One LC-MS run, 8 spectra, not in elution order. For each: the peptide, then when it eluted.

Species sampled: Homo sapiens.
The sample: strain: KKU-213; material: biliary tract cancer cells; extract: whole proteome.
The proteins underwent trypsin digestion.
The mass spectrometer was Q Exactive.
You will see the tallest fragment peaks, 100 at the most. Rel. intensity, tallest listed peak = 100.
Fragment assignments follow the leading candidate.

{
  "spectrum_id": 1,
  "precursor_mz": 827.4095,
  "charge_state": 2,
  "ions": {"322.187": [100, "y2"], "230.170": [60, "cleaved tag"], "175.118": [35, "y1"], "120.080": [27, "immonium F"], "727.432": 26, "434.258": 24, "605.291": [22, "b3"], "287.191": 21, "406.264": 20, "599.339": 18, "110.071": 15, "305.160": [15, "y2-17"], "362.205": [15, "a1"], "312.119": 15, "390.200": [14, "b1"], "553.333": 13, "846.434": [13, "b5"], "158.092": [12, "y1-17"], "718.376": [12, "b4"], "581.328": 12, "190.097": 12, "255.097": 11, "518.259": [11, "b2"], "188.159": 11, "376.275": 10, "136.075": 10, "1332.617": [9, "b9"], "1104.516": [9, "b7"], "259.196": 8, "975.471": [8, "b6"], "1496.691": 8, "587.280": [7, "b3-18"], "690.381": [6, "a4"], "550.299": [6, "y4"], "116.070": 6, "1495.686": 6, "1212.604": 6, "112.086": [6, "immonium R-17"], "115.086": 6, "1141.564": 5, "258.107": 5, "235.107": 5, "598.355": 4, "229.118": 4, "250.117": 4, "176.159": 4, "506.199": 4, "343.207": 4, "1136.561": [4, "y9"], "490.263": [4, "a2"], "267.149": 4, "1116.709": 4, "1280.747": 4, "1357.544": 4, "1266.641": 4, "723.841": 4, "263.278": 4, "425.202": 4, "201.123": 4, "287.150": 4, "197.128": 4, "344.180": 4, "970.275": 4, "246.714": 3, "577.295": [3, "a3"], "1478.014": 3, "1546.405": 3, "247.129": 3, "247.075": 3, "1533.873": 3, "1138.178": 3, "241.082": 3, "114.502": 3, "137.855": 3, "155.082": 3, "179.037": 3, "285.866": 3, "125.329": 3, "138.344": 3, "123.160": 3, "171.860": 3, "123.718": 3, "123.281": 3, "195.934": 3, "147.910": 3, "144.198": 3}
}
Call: (+229.16)-C(+57.02)QSLQEELDFR
How sure: 99%
Eluted at 96.6 min

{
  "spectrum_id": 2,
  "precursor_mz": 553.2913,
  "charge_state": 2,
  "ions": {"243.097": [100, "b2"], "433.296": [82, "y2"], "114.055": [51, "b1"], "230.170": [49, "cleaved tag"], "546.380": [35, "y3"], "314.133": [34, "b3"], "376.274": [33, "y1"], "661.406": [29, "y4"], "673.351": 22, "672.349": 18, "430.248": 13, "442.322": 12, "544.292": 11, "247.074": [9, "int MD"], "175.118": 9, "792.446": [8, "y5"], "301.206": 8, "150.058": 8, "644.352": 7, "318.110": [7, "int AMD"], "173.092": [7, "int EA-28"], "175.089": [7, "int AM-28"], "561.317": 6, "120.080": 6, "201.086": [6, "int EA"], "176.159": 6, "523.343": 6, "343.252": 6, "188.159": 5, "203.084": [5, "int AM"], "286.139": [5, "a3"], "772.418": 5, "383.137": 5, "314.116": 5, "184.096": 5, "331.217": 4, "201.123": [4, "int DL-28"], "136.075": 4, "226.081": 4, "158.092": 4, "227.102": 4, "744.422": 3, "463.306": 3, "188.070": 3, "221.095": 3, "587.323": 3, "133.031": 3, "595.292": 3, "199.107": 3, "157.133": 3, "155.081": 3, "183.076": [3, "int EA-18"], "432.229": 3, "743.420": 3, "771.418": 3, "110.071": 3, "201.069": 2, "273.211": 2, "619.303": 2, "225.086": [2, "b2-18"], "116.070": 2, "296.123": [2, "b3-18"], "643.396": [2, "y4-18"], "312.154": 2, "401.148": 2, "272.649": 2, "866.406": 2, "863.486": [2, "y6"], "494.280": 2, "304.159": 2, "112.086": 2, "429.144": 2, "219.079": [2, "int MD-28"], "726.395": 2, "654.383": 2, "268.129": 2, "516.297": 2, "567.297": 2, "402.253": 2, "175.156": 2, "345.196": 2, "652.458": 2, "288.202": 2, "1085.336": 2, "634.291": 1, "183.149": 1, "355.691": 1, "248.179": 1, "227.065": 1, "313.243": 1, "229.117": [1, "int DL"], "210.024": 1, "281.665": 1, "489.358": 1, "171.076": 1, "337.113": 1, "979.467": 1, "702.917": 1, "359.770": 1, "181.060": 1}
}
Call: (+42.01)-AEAMDLGK(+229.16)
How sure: 99%
Eluted at 85.5 min

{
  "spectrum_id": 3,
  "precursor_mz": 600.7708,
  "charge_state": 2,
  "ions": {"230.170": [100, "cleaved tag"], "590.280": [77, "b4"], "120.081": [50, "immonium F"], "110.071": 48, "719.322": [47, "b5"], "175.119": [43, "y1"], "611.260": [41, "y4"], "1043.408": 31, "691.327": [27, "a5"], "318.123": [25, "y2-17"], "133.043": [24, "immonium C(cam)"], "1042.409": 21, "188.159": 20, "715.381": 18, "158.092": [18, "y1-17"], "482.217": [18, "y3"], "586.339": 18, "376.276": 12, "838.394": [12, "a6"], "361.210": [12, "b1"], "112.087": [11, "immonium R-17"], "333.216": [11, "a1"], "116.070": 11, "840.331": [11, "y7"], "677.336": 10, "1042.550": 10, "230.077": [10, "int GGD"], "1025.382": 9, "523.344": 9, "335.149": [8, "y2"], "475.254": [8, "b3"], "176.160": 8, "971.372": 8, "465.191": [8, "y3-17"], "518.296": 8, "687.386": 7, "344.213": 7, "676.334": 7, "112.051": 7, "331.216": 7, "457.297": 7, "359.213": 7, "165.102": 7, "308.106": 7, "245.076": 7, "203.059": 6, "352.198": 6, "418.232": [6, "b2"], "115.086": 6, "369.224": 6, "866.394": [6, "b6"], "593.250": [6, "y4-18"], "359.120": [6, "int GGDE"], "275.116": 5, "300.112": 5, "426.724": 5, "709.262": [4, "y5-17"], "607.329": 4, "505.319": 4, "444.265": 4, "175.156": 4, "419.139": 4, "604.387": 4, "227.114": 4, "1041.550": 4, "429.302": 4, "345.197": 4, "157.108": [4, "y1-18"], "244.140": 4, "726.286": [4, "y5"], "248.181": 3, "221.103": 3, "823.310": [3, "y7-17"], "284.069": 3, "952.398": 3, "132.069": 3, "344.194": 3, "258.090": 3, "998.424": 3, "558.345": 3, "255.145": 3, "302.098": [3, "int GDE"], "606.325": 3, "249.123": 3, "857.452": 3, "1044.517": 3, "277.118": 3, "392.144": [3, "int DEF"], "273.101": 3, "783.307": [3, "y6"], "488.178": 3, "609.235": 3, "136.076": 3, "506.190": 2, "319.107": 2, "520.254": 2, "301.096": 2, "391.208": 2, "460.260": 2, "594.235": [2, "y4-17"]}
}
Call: (+229.16)-MGGDEFC(+57.02)R
How sure: 99%
Eluted at 61.8 min

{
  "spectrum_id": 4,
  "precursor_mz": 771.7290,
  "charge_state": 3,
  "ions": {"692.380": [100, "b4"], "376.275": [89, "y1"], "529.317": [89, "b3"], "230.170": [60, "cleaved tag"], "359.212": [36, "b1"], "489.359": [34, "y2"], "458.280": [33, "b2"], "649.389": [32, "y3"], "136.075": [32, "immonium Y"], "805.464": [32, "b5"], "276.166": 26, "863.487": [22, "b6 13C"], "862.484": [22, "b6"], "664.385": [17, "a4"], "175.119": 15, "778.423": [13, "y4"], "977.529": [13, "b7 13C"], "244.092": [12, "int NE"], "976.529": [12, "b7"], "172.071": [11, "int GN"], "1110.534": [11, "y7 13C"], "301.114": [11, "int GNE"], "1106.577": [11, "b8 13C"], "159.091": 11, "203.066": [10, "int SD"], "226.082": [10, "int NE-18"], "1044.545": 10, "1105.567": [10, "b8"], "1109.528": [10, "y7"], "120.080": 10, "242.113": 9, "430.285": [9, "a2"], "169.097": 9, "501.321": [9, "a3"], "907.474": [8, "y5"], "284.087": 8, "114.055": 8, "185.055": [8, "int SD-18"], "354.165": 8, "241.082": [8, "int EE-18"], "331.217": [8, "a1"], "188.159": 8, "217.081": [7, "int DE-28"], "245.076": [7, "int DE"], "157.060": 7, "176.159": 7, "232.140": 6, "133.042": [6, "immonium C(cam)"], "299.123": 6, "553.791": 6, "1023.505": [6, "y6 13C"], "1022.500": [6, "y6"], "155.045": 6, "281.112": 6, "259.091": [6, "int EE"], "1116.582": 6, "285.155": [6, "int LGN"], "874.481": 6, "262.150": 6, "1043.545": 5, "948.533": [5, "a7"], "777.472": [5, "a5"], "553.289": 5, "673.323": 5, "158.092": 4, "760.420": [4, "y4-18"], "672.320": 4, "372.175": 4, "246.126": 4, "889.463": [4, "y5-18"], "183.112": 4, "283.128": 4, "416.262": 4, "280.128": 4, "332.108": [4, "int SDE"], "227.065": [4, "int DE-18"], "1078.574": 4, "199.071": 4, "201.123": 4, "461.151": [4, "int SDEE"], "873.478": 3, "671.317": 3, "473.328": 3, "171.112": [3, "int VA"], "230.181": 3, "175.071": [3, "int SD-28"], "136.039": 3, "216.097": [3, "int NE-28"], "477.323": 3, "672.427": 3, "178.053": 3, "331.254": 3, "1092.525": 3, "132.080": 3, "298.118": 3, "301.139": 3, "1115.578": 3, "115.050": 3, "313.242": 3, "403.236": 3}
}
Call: (+229.16)-EVAYLGNEVSDEEC(+57.02)LK(+229.16)
How sure: 99%
Eluted at 103.2 min

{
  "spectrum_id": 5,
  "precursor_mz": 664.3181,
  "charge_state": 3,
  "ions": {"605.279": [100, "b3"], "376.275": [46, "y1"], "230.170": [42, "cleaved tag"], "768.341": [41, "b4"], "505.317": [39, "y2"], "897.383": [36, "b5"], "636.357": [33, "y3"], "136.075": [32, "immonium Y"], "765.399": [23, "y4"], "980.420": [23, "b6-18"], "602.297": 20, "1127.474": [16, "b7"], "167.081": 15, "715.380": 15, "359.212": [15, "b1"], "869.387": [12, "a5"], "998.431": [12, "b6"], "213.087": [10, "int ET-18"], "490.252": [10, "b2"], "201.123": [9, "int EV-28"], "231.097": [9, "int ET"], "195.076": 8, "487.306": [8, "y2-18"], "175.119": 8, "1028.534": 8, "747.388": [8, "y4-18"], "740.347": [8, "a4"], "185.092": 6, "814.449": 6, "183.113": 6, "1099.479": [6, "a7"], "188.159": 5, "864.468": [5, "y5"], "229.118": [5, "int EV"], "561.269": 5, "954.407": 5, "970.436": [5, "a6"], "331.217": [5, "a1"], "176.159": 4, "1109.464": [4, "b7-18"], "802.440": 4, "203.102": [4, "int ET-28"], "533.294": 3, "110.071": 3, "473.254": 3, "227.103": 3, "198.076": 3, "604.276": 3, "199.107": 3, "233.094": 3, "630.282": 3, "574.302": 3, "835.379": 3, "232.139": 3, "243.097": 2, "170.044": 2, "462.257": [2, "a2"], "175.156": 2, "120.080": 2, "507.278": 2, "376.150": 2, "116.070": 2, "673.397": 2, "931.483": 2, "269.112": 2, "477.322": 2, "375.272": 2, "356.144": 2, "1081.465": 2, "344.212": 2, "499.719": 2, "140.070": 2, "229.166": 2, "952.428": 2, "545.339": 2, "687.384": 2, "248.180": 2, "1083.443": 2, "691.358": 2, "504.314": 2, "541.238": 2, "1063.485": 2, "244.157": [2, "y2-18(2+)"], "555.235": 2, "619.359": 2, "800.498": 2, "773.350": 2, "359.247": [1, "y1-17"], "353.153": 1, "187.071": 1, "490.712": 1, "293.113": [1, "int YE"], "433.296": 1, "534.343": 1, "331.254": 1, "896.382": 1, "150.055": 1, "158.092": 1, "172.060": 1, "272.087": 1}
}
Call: (+229.16)-EMDYETEVEMEK(+229.16)
How sure: 99%
Eluted at 94.2 min

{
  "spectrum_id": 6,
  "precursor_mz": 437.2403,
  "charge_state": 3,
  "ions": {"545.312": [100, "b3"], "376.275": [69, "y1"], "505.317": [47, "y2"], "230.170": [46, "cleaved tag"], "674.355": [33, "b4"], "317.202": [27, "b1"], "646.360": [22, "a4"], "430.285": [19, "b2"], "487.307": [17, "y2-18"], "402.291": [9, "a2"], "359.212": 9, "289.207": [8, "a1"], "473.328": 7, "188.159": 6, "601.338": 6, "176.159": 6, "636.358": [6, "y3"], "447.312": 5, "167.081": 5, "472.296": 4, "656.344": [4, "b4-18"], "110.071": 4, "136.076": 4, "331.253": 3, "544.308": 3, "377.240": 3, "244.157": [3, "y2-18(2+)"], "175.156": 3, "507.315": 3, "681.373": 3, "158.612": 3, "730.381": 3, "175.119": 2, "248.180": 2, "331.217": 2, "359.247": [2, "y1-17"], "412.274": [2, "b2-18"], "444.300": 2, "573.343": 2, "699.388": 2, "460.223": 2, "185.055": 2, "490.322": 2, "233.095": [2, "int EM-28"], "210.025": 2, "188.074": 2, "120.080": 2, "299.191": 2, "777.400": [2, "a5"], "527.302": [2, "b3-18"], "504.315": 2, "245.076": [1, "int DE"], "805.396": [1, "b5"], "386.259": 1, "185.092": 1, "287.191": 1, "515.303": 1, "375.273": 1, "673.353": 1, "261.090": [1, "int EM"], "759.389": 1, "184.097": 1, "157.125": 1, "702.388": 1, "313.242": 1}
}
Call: (+229.16)-SLDEMEK(+229.16)
How sure: 98%
Eluted at 73.7 min

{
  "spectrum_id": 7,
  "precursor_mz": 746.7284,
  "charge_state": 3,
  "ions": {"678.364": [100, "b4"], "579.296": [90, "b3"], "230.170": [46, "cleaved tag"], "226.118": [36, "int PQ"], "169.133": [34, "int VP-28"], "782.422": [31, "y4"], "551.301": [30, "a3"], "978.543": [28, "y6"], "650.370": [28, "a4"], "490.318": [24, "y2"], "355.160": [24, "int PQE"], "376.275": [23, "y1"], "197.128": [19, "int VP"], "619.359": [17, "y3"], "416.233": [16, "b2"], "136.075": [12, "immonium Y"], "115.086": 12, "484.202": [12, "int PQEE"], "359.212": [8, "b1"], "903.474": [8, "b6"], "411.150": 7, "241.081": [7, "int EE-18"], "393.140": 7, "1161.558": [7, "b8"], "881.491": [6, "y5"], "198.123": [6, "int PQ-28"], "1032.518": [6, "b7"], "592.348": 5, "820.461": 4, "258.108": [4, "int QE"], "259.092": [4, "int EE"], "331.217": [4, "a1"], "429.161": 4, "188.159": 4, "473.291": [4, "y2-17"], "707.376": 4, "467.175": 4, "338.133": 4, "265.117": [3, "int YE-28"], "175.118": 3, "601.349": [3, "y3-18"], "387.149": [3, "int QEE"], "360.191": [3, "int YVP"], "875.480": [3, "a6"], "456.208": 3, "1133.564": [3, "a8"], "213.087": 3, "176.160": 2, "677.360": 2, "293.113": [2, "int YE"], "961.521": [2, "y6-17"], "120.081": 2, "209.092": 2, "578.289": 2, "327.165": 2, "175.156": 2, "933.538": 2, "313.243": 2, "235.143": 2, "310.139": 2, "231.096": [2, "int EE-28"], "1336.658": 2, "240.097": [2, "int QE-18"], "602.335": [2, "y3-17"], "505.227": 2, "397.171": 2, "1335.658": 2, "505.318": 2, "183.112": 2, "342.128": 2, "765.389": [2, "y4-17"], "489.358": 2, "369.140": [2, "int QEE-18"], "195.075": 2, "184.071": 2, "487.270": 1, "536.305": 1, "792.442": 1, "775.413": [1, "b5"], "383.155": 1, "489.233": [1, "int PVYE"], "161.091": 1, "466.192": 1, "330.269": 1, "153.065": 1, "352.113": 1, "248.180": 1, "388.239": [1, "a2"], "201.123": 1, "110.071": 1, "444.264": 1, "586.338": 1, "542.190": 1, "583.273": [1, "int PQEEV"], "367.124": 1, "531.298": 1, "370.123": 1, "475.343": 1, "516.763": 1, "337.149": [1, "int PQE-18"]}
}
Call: (+229.16)-EGYVPQEEVPVYENK(+229.16)
How sure: 99%
Eluted at 93.5 min

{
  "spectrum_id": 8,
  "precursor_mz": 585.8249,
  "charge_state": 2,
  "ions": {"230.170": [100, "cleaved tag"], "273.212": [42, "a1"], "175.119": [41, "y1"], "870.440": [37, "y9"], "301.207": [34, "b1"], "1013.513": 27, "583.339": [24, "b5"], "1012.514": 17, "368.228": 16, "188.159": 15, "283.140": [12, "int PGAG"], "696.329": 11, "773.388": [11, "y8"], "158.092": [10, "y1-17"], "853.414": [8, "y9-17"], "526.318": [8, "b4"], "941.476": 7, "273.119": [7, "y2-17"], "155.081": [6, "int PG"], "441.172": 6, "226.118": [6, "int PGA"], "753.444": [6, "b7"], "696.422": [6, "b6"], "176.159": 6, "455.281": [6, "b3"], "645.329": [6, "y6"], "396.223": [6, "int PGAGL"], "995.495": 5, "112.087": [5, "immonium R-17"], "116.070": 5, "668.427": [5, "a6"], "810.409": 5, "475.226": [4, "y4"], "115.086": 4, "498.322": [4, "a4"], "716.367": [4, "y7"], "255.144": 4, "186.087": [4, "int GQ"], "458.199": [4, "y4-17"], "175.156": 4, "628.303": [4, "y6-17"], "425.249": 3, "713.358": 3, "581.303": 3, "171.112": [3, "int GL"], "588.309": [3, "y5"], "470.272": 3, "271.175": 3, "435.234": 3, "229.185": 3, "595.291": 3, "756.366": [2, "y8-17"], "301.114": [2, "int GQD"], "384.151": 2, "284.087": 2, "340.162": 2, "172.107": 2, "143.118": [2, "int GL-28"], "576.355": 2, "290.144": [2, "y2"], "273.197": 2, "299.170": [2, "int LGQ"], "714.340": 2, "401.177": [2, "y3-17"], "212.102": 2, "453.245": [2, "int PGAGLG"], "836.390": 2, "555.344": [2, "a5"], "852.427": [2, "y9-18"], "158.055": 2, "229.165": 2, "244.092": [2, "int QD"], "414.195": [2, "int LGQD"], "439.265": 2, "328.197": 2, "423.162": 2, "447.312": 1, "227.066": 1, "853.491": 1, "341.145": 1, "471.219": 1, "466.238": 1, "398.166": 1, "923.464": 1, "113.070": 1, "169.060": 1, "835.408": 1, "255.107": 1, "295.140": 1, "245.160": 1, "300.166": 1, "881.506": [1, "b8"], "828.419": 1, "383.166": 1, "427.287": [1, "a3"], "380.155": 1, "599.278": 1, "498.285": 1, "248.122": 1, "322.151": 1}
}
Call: (+229.16)-APGAGLGQDR
How sure: 99%
Eluted at 48.2 min